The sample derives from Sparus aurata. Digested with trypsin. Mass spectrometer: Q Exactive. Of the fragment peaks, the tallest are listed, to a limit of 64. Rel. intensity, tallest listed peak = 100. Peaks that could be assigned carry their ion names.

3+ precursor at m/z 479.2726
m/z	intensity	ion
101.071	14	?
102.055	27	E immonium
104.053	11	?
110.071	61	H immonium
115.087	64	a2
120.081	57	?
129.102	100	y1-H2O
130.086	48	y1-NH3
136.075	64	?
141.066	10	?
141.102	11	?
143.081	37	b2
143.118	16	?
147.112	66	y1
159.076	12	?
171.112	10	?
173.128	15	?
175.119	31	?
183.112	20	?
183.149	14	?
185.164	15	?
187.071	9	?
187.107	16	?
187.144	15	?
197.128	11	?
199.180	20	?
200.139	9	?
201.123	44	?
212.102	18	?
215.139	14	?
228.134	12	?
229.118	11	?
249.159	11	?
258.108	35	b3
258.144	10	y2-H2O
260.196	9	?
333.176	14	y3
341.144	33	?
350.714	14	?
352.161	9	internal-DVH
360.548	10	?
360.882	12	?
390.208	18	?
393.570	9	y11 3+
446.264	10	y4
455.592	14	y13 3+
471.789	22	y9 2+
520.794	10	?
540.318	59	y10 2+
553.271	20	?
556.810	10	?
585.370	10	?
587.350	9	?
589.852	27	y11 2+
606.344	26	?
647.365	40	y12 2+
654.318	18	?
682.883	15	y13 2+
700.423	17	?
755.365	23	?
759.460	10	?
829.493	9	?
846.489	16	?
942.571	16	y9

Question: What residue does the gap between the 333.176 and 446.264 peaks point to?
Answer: The match is leucine or isoleucine (L/I): gap 113.088, residue mass 113.084.

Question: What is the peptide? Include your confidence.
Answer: AADVHAVRAVLGEK [very high, 99%]